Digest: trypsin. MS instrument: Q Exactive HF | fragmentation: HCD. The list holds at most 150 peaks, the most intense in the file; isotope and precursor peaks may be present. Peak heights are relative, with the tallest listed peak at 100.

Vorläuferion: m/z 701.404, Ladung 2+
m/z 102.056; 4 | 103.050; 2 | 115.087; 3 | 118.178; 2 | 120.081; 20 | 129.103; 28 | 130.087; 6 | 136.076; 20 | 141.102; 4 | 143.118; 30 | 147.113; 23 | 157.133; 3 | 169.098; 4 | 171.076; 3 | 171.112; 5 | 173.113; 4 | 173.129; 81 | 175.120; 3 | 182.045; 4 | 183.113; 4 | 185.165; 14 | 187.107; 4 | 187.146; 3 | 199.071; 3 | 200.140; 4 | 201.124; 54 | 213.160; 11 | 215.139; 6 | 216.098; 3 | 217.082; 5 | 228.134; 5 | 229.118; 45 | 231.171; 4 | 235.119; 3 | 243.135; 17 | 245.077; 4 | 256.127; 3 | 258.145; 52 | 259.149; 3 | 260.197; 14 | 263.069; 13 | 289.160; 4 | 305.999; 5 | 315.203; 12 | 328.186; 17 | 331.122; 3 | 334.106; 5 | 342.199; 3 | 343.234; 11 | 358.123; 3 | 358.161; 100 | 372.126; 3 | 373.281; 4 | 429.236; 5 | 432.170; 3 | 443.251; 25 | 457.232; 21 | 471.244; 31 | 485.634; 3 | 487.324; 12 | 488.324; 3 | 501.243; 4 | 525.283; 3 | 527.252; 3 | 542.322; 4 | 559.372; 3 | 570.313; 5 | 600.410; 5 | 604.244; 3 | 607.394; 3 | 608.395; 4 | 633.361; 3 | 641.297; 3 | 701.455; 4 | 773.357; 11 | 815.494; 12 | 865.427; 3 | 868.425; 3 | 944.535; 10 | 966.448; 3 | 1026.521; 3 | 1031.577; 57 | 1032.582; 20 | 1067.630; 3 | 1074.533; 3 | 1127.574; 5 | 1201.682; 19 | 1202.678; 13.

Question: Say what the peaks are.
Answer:
a2+: 173.129
y9+: 1031.577
b2+: 201.124
b3+: 258.145
y1-H2O+: 129.103
y1+: 147.113
y9+ isotope: 1032.582
y11+: 1201.682
y2+: 260.197
y11+ isotope: 1202.678
y4+: 487.324
y7+: 815.494
y8+: 944.535
y1-NH3+: 130.087
y5+: 600.410
E immonium: 102.056
b2-H2O+: 183.113
y3+: 373.281
b3+ isotope: 259.149
int(SENT): 432.170
y4+ isotope: 488.324

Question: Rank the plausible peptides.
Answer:
1. SLGISENTINILK (0.99)

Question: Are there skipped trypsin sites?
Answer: Missed sites: 0.

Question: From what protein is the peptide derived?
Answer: ATP-dependent RNA helicase (CD630_08310, Q18A25), residues 5 to 17.

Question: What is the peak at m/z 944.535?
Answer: m/z 944.535 = y8+; the last 8 residues (ENTINILK), charge 1+.

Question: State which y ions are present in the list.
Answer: y1, y2, y3, y4, y5, y7, y8, y9 and y11.